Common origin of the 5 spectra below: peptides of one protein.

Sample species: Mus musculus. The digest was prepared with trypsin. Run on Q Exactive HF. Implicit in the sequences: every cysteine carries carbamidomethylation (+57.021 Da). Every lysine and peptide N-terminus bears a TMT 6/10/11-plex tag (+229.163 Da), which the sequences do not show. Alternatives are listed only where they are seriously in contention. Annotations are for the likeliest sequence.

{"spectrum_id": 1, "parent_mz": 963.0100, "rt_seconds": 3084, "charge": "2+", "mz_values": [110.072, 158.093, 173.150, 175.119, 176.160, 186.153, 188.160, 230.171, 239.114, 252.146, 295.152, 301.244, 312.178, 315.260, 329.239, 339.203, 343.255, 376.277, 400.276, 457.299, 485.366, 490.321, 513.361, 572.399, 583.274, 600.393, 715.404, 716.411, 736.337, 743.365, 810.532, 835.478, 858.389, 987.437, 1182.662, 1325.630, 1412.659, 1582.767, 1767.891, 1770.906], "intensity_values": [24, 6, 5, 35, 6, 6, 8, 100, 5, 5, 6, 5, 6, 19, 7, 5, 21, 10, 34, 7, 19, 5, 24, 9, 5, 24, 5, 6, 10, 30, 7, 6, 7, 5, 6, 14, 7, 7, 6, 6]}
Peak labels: 230.17 cleaved tag | 175.12 y(1)+ | 400.28 b(2)+ | 743.37 y(6)+ | 513.36 b(3)+ | 110.07 immonium H | 600.39 b(4)+ | 343.26 b(1)+ | 485.37 a(3)+ | 315.26 a(1)+ | 1325.63 y(11)+ | 572.40 a(4)+ | 1582.77 y(14)+ | 858.39 y(7)+ | 1412.66 y(12)+ | 810.53 b(6)+ | 1182.66 b(9)+ | 295.15 y(2)-NH3+ | 312.18 y(2)+ | 158.09 y(1)-NH3+ | 339.20 internal-PLQ | 583.27 internal-PLQED | 239.11 internal-TH | 987.44 y(8)+
Proposed sequence: LGLSPLQEDCVATHR - 99%

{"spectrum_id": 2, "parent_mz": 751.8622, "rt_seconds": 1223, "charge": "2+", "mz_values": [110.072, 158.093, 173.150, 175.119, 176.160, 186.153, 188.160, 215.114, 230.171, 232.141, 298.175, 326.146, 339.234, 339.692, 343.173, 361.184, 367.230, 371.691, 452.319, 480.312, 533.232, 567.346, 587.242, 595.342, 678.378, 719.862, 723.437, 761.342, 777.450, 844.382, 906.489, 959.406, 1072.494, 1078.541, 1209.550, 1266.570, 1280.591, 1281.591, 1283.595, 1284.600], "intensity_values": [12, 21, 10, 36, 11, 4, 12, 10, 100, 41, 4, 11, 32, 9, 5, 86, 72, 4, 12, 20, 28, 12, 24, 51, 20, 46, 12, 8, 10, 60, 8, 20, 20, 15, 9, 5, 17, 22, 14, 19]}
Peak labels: 230.17 cleaved tag | 361.18 y(3)+ | 367.23 b(1)+ | 844.38 y(8)-CH4SO+ | 595.34 b(3)+ | 719.86 p-CH4SO++ | 232.14 y(2)+ | 175.12 y(1)+ | 339.23 a(1)+ | 533.23 y(5)+ | 158.09 y(1)-NH3+ | 480.31 b(2)+ | 678.38 b(4)-CH4SO+ | 1072.49 y(10)-CH4SO+ | 959.41 y(9)-CH4SO+ | 1078.54 b(8)-CH4SO+ | 452.32 a(2)+ | 567.35 a(3)+ | 110.07 immonium H | 215.11 y(2)-NH3+ | 777.45 b(5)-CH4SO+ | 761.34 y(7)+ | 906.49 b(6)-CH4SO+ | 343.17 y(3)-H2O+
Proposed sequence: HIDM[Oxidation]VEGDEGR - 99%

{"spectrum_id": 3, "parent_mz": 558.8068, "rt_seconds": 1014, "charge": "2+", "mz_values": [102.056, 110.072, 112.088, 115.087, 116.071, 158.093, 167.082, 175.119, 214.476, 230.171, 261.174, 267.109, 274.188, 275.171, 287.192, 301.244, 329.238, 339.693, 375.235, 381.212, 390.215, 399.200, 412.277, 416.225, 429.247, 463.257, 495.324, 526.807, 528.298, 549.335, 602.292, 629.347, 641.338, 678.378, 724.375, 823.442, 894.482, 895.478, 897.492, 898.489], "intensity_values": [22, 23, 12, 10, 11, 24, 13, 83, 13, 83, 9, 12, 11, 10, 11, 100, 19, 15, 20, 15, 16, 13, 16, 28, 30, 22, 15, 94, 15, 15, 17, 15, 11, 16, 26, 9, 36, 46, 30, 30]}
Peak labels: 301.24 a(1)+ | 526.81 p-CH4SO++ | 175.12 y(1)+ | 230.17 cleaved tag | 724.38 y(6)-CH4SO+ | 158.09 y(1)-NH3+ | 110.07 immonium H | 102.06 immonium E | 375.24 y(3)+ | 329.24 b(1)+ | 412.28 b(2)-CH4SO+ | 678.38 b(4)-CH4SO+ | 549.34 b(3)-CH4SO+ | 112.09 immonium R-NH3 | 641.34 y(5)+ | 274.19 y(2)+
Proposed sequence: VM[Oxidation]HETVR - 99%

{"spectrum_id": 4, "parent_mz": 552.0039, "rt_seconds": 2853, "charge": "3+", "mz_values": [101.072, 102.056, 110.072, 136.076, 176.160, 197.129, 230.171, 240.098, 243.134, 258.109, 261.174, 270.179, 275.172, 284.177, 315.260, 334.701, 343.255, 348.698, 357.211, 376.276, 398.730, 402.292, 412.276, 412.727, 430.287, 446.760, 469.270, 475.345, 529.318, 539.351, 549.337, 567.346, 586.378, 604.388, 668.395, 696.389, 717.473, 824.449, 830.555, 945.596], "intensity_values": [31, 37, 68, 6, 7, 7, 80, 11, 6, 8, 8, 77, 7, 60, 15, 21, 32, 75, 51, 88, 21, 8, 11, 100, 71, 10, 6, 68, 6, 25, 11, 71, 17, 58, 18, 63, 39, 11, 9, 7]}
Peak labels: 412.73 b(5)++ | 376.28 y(1)+ | 230.17 cleaved tag | 348.70 b(4)++ | 430.29 b(2)+ | 567.35 b(3)+ | 475.35 y(2)+ | 110.07 immonium H | 696.39 b(4)+ | 284.18 b(3)++ | 604.39 y(3)+ | 717.47 y(4)+ | 102.06 immonium E | 343.26 b(1)+ | 101.07 immonium Q | 539.35 a(3)+ | 668.40 a(4)+ | 586.38 y(3)-H2O+ | 315.26 a(1)+ | 824.45 b(5)+ | 549.34 b(3)-H2O+ | 240.10 internal-EQ-H2O | 412.28 b(2)-H2O+ | 830.56 y(5)+ | 402.29 a(2)+ | 258.11 internal-EQ | 275.17 b(3)-H2O++ | 469.27 b(6)++ | 243.13 internal-LE
Proposed sequence: LSHEQLLEVK - 99%

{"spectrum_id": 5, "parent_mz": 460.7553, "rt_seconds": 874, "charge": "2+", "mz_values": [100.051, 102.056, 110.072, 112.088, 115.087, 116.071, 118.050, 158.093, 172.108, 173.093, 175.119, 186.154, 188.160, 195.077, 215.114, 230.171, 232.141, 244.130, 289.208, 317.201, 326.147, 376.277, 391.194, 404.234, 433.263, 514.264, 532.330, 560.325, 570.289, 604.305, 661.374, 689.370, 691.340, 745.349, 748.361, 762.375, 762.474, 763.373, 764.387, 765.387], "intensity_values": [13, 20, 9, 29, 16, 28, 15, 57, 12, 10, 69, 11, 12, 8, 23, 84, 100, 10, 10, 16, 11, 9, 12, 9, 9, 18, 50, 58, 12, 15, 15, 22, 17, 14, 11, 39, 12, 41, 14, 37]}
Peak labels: 232.14 y(2)+ | 230.17 cleaved tag | 175.12 y(1)+ | 560.33 b(4)+ | 158.09 y(1)-NH3+ | 532.33 a(4)+ | 112.09 immonium R-NH3 | 215.11 y(2)-NH3+ | 689.37 b(5)+ | 102.06 immonium E | 317.20 b(1)+ | 661.37 a(5)+ | 604.31 y(6)+ | 289.21 a(1)+ | 244.13 internal-SGV | 404.23 b(2)+ | 433.26 a(3)+
Proposed sequence: SSGVEGR - 95%

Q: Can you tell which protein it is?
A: Hexokinase-2 (Hk2, O08528).

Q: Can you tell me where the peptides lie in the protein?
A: SSGVEGR (177-183), HIDMVEGDEGR (244-254), LGLSPLQEDCVATHR (359-373), LSHEQLLEVK (479-488), VMHETVR (874-880).

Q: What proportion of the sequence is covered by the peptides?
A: The covered part amounts to 50 of 917 residues (5%).